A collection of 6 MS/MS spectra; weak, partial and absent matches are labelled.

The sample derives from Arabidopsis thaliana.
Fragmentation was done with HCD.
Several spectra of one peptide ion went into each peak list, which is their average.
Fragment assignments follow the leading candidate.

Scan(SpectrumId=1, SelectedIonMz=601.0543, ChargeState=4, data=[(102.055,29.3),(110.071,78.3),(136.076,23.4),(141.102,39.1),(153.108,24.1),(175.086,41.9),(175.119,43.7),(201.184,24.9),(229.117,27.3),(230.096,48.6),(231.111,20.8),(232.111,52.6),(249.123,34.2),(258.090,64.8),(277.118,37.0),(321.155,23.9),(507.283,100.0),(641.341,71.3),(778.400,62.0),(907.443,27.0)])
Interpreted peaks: {"175.12": "y1 +R", "641.34": "y5", "778.40": "y6 +H", "907.44": "y7 +E", "507.28": "b1 +(+304.21)-W(+15.99)", "321.16": "y2-NH3", "229.12": "int VE", "230.10": "int PC(+57.02)-CO", "249.12": "int EF-CO", "258.09": "int PC(+57.02)", "277.12": "int EF", "102.06": "immonium E", "110.07": "immonium H", "136.08": "immonium Y"}
Suggested sequence: (+304.21)-W(+15.99)IPC(+57.02)VEFELEHGFVYR [90%]
Bonds covered: 5 of 15

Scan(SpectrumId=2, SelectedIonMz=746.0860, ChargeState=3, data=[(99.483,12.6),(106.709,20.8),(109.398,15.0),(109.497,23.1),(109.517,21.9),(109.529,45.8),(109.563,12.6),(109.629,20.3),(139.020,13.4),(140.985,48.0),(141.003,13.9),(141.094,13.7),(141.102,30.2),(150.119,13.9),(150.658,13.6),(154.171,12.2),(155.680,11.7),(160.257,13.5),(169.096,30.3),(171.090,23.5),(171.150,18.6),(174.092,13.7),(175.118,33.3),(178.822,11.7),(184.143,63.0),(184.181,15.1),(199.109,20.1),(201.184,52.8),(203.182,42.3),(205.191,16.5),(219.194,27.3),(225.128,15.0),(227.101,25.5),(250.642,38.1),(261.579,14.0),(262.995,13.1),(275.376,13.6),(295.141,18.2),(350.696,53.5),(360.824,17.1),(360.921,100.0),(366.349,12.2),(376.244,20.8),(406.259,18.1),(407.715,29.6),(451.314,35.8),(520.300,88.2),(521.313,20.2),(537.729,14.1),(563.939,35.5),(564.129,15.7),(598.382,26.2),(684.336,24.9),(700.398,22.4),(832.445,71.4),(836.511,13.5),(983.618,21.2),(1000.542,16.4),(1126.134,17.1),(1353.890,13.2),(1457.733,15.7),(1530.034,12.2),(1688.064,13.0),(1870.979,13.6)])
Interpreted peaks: {"451.31": "y1 +K(+304.21)", "598.38": "y2 +F", "406.26": "b1 +(+304.21)-T", "520.30": "b2 +N", "832.45": "b5 +PTN", "1000.54": "b7 +PA", "700.40": "b4-H2O"}
Suggested sequence: (+304.21)-TNPTNPAIELGPEFK(+304.21) [90%]
Bonds covered: 6 of 14

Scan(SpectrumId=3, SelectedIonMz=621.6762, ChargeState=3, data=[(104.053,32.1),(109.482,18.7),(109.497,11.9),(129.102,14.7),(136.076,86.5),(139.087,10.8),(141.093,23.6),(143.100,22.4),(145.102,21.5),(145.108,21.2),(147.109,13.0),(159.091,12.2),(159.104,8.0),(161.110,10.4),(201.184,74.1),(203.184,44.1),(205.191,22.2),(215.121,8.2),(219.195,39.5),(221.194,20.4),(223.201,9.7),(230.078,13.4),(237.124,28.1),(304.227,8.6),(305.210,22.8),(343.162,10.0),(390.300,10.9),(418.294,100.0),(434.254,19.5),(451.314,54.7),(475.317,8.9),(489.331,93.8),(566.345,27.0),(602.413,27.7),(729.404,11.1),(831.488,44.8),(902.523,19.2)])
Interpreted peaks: {"451.31": "y1 +K(+304.21)", "566.35": "y2 +D", "729.40": "y3 +Y", "418.29": "b1 +(+304.21)-L", "489.33": "b2 +A", "602.41": "b3 +L", "831.49": "b5 +ND", "902.52": "b6 +A", "390.30": "a1", "230.08": "int ND", "343.16": "int LND", "104.05": "immonium M", "136.08": "immonium Y", "305.21": "whole tag"}
Suggested sequence: (+304.21)-LALNDAMTYDK(+304.21) [99%]
Bonds covered: 8 of 10

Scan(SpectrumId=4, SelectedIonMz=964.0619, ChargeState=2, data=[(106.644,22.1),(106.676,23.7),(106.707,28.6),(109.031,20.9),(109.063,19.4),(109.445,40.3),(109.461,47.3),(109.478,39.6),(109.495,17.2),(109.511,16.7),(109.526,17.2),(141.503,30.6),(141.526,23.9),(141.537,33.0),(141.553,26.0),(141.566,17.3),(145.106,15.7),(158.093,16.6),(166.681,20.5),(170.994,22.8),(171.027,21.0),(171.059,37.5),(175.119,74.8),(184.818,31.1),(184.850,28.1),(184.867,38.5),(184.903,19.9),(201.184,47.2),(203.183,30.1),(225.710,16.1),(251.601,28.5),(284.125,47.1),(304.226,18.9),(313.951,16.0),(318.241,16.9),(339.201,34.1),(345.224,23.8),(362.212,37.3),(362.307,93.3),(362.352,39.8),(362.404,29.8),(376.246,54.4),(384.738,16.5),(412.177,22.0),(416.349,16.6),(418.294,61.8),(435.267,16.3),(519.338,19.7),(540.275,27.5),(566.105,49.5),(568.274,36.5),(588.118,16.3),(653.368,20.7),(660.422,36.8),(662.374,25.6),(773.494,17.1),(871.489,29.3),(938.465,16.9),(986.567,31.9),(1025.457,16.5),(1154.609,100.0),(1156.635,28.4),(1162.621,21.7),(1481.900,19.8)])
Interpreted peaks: {"175.12": "y1 +R", "345.22": "y3 +VA", "871.49": "y8", "1154.61": "y11 +PGE", "418.29": "b1 +(+304.21)-L", "660.42": "b3 +EI", "773.49": "b4 +I", "158.09": "y1-NH3", "519.34": "a2"}
Suggested sequence: (+304.21)-LEIIPGEQGVIEVAR [90%]
Bonds covered: 6 of 14

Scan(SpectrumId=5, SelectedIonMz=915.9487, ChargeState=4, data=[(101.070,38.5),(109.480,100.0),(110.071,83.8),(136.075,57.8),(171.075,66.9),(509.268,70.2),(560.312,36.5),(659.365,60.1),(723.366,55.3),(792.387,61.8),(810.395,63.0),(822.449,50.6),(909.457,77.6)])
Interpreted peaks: {"560.31": "y5", "659.37": "y6 +V", "822.45": "y7 +Y", "509.27": "b2 +(+304.21)-GM(+15.99)", "723.37": "b4 +VD", "810.40": "b5 +S", "909.46": "b6 +V", "792.39": "b5-H2O", "101.07": "immonium Q", "110.07": "immonium H", "136.08": "immonium Y"}
Suggested sequence: (+304.21)-GM(+15.99)VDSVFQAPM(+15.99)GTGTHHAVLSSYEYVSQGLR [60%]

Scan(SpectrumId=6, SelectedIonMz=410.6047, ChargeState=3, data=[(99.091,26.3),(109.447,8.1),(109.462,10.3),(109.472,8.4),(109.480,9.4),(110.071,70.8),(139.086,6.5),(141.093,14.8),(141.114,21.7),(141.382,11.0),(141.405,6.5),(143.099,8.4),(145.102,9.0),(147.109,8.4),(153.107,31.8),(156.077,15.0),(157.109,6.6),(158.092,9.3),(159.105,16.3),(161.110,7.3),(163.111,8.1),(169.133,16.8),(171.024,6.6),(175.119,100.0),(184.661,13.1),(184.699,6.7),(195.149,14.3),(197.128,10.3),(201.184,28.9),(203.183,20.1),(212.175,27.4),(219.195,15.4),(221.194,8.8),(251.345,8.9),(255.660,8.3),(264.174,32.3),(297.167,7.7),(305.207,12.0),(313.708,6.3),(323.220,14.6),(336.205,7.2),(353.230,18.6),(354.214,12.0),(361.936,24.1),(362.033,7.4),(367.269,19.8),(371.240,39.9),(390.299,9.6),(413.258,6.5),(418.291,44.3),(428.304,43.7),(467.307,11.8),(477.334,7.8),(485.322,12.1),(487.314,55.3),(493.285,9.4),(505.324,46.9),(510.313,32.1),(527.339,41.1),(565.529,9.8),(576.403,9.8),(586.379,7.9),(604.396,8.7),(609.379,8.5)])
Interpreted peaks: {"175.12": "y1 +R", "527.34": "y4 +PVR", "264.17": "y4^2", "313.71": "y5^2 +V", "418.29": "b1 +(+304.21)-L", "505.32": "b2 +S", "604.40": "b3 +V", "157.11": "y1-H2O", "158.09": "y1-NH3", "413.26": "y3-NH3", "510.31": "y4-NH3", "255.66": "y4-NH3^2", "609.38": "y5-NH3", "487.31": "b2-H2O", "586.38": "b3-H2O", "390.30": "a1", "477.33": "a2", "576.40": "a3", "353.23": "int PVR", "305.21": "whole tag"}
Suggested sequence: (+304.21)-LSVVPVRR [99%]
Bonds covered: 5 of 7